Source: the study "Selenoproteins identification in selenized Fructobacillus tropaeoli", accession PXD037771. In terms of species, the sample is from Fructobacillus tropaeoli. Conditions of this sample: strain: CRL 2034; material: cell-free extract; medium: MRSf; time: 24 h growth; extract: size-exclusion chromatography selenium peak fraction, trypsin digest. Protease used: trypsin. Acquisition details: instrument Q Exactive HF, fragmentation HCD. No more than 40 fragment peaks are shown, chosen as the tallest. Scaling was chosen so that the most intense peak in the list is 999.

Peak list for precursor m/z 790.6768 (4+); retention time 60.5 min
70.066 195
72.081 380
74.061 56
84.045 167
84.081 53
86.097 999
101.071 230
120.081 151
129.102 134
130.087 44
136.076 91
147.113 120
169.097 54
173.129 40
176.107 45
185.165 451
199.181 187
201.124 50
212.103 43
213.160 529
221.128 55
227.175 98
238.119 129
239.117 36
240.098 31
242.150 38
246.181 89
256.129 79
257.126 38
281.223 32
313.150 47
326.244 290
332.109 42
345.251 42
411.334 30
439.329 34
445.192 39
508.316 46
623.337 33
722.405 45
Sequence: LVLITDDLKPYPNTPASIQQTEVDYVVK - 0.90
Chemical formula: C144H231N33O46; Mass error: +0.9 ppm; Precursor neutral mass: 3158.678 Da
Peak labels: immonium P at 70.066 | immonium V at 72.081 | y1²⁺ at 74.061 | immonium E-H2O at 84.045 | immonium K-NH3 at 84.081 | immonium L/I at 86.097 | immonium Q at 101.071 | y1-H2O at 129.102 | y1-NH3 at 130.087 | immonium Y at 136.076 | y1 at 147.113 | int PA at 169.097 | y3²⁺ at 173.129 | a2 at 185.165 | int LI-CO at 199.181 | int SI at 201.124 | int PN at 212.103 | b2 at 213.160 | int LI at 227.175 | int PAS-H2O at 238.119 | int IQ at 242.150 | y2 at 246.181 | int PAS at 256.129 | int QQ at 257.126 | int PNT at 313.150 | b3 at 326.244 | int TDD at 332.109 | y3 at 345.251 | a4 at 411.334 | b4 at 439.329 | int ITDD at 445.192 | y4 at 508.316 | y5 at 623.337 | y6 at 722.405